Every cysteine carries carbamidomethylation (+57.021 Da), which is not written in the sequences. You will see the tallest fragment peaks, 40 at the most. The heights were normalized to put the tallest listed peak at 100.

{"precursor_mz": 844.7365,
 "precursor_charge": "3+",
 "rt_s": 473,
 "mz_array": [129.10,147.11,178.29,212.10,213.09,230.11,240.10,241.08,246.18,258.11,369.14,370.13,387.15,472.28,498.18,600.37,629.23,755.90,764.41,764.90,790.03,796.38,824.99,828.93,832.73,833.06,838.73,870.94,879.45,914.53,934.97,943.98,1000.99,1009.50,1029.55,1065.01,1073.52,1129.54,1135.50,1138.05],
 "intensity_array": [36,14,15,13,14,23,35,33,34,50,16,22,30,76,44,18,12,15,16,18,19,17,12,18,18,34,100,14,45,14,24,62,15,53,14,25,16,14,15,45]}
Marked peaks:
  147.11 y1
  246.18 y2
  472.28 y4
  600.37 y5
  914.53 y8
  1029.55 y9
  764.41 y13++
  828.93 y14++
  879.45 y15++
  943.98 y16++
  1009.50 y17++
  1073.52 y18++
  1138.05 y19++
  258.11 b2
  387.15 b3
  129.10 y1-H2O
  755.90 y13-NH3++
  870.94 y15-NH3++
  934.97 y16-H2O++
  1000.99 y17-NH3++
  1065.01 y18-NH3++
  1129.54 y19-NH3++
  240.10 b2-H2O
  241.08 b2-NH3
  369.14 b3-H2O
  370.13 b3-NH3
  498.18 b4-NH3
  629.23 b5-NH3
  1135.50 b19-NH3++
  230.11 a2
  838.73 precursor-H2O+++
Interpretation: QEEQMETEQQNKDEGKKPEVK, probability 99%
Modifications: none | Calculated monoisotopic mass: 2531.1810 Da | Precursor mass error: +2.6 ppm | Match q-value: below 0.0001 | Protein: PC4 and SFRS1-interacting protein (Psip1, Q99JF8) | Protein's organism: Mus musculus | Precursor neutral mass: 2531.188 Da | Stretches of unproven order: Q1-E2, Q9-K12, E14-K16, P18-E19

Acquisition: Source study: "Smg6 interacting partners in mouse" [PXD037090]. Biological source: Mus musculus. Conditions of this sample: material: chromatoid body from testis; genotype: Smg6 germ-cell conditional knockout (Ngn3-Cre); extract: DDX4 immunoprecipitation (chromatoid body isolation). The proteins had been digested by trypsin. The measurements used LTQ Orbitrap Elite as the mass spectrometer and HCD for fragmentation.